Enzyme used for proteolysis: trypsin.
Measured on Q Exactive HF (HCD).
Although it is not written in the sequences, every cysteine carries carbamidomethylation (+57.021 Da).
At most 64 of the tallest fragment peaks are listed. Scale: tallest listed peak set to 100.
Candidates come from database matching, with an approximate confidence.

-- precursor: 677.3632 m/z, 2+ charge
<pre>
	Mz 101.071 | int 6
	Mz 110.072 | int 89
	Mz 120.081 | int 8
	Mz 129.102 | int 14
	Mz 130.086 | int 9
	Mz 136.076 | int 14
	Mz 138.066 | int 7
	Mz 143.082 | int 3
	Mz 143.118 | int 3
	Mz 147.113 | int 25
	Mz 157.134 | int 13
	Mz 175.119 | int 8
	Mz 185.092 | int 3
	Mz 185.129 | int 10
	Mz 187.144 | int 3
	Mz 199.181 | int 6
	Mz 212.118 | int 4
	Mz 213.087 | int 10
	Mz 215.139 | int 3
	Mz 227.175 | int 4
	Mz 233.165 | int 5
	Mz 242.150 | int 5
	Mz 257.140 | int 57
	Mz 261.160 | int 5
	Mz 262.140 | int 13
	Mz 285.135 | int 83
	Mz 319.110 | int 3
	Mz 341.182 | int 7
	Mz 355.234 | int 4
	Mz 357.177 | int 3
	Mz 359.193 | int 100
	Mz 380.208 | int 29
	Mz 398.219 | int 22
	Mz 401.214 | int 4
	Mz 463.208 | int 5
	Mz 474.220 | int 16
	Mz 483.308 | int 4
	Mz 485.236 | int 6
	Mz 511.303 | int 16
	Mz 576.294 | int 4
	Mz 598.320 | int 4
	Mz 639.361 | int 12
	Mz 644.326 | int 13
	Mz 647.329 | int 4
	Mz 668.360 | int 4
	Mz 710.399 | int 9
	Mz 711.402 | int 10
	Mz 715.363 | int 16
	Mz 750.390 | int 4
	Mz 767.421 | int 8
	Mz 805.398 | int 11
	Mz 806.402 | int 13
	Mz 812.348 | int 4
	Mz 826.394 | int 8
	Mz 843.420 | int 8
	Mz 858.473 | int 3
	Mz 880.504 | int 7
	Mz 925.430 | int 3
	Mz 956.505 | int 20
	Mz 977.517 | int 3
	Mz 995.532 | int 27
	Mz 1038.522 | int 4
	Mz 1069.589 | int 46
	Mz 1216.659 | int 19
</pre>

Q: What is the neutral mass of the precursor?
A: That works out to 1352.712 Da: (m/z − 1.00728) × 2.

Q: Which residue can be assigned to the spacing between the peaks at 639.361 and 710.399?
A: With a residue mass of 71.037, alanine (A) matches the gap of 71.038.

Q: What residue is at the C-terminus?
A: That is lysine (K).

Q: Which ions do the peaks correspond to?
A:
- 101.071: imm(Q)
- 110.072: imm(H)
- 120.081: imm(F)
- 129.102: y1-H2O
- 130.086: y1-NH3
- 147.113: y1
- 185.092: internal-DP-CO
- 199.181: internal-LL-CO
- 213.087: internal-DP
- 227.175: internal-LL
- 233.165: internal-FL-CO
- 242.150: internal-LQ
- 257.140: a2
- 261.160: internal-FL
- 262.140: y2
- 285.135: b2
- 341.182: y3-H2O
- 355.234: internal-LLQ
- 357.177: internal-AGID
- 359.193: y3
- 380.208: b3-H2O
- 398.219: b3
- 474.220: y4
- 483.308: a4
- 511.303: b4
- 639.361: b5
- 644.326: y6
- 668.360: precursor-H2O^2
- 710.399: b6
- 715.363: y7
- 750.390: b7-NH3
- 767.421: b7
- 826.394: y8-NH3
- 843.420: y8
- 880.504: b8
- 956.505: y9
- 977.517: b9-H2O
- 995.532: b9
- 1069.589: y10
- 1216.659: y11

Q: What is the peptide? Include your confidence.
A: HFLLQAGIDPDK
Est. probability: 0.99
Looks chimeric with: AALTAGCDMVLICNHPER/3 at m/z 676.65, with b2 143.082, y1 175.119, y3 401.214, y6 812.348, y7 925.430, y8 1038.522